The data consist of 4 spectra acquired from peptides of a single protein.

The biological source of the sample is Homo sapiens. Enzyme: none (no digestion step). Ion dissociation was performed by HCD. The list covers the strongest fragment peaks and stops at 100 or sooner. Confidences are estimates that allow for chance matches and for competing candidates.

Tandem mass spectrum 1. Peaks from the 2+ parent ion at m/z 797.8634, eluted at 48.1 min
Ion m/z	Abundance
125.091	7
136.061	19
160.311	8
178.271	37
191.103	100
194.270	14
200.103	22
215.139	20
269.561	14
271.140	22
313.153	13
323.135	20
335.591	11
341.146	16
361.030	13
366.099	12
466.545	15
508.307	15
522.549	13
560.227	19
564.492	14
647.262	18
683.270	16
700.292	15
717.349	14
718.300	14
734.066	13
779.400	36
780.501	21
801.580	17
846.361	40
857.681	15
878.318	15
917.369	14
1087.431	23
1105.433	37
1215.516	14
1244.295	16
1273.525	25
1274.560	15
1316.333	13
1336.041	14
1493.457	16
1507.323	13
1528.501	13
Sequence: QAASSDSAQGSDVSLTA (99%)
Identified fragments: 191.10 y_2+ | 200.10 b_2+ | 215.14 internal LT | 271.14 b_3+ | 341.15 b_4-NH3+ | 560.23 b_6+ | 647.26 b_7+ | 700.29 b_8-H2O+ | 718.30 b_8+ | 846.36 b_9+ | 1087.43 b_12-H2O+ | 1105.43 b_12+ | 1273.53 b_14-H2O+

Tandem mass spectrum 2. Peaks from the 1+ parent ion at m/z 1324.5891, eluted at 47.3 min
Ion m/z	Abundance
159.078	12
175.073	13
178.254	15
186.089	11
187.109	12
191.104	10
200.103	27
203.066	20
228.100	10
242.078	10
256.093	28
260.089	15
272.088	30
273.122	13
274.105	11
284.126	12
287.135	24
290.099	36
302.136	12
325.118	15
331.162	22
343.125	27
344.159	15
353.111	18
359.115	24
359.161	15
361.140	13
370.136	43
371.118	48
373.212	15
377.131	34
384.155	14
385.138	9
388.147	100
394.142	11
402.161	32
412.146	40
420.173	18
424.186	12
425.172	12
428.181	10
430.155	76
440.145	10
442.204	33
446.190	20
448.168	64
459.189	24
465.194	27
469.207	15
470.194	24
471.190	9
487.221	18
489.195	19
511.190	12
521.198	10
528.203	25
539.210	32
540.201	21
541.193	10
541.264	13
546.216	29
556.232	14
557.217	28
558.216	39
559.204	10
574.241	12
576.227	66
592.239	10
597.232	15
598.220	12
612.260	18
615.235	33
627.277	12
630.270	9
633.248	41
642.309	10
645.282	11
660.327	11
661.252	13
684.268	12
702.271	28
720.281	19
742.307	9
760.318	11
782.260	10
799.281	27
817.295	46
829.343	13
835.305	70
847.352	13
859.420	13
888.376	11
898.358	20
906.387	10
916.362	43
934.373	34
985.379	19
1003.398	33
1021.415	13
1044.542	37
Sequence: SSDSAQGSDVSLTA (99%)
Identified fragments: 175.07 b_2+ | 191.10 y_2+ | 242.08 internal GSD-H2O | 256.09 internal DSA-H2O | 260.09 internal GSD | 273.12 internal QGS | 274.11 internal DSA | 284.13 internal SDV-H2O | 287.14 internal SAQ | 290.10 b_3+ | 302.14 internal SDV | 344.16 internal SAQG | 373.21 y_4-H2O+ | 377.13 b_4+ | 388.15 internal QGSD | 402.16 internal DSAQ | 420.17 a_5+ | 448.17 b_5+ | 576.23 b_6+ | 615.24 b_7-H2O+ | 633.25 b_7+ | 702.27 b_8-H2O+ | 720.28 b_8+ | 817.30 b_9-H2O+ | 835.31 b_9+ | 859.42 y_9-H2O+ | 906.39 a_10+ | 916.36 b_10-H2O+ | 934.37 b_10+ | 1003.40 b_11-H2O+ | 1021.42 b_11+

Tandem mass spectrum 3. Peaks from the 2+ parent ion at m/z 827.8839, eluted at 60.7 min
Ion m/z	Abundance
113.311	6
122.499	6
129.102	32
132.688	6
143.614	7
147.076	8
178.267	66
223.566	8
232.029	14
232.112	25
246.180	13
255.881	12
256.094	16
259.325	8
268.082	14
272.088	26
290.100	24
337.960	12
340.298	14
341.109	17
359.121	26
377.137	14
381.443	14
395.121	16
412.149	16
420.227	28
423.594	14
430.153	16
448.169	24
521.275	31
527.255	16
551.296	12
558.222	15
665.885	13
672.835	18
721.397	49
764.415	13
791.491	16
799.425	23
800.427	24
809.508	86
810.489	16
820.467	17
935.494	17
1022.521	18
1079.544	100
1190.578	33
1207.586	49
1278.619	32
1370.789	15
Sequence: SSDSAQGSDVSLTACKV (99%)
Identified fragments: 147.08 a_2+ | 232.11 internal CK | 246.18 y_2+ | 272.09 b_3-H2O+ | 290.10 b_3+ | 359.12 b_4-H2O+ | 377.14 b_4+ | 420.23 y_4+ | 430.15 b_5-H2O+ | 448.17 b_5+ | 521.28 y_5+ | 558.22 b_6-H2O+ | 721.40 y_7+ | 820.47 y_8+ | 935.49 y_9+ | 1022.52 y_10+ | 1079.54 y_11+ | 1190.58 y_12-NH3+ | 1207.59 y_12+ | 1278.62 y_13+

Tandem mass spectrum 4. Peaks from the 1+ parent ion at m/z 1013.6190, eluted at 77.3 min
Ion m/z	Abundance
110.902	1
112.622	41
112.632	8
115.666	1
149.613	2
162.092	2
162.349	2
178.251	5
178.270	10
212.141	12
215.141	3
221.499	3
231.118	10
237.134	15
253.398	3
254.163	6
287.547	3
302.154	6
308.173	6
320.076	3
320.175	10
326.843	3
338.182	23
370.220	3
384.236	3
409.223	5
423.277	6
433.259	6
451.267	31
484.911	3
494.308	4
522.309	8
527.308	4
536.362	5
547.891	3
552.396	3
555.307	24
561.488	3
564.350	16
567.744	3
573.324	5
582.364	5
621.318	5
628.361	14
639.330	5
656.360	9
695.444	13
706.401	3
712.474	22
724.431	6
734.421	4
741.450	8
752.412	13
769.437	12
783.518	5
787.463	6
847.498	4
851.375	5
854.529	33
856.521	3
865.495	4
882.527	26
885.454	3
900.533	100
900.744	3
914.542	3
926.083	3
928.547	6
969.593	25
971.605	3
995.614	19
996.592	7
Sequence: VMAPRTLLL (99%)
Identified fragments: 231.12 b_2+ | 302.15 b_3+ | 555.31 b_5+ | 628.36 a_6+ | 639.33 b_6-NH3+ | 656.36 b_6+ | 695.44 y_6-NH3+ | 712.47 y_6+ | 741.45 a_7+ | 752.41 b_7-NH3+ | 769.44 b_7+ | 783.52 y_7+ | 854.53 a_8+ | 865.50 b_8-NH3+ | 882.53 b_8+ | 914.54 y_8+ | 995.61 precursor-H2O+ | 996.59 precursor-NH3+

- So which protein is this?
  HLA class I histocompatibility antigen, A alpha chain (HLA-A, P04439).

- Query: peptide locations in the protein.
  VMAPRTLLL (3-11), QAASSDSAQGSDVSLTA (346-362), SSDSAQGSDVSLTA (349-362), SSDSAQGSDVSLTACKV (349-365).

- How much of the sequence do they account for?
  29 of 365 residues (8%).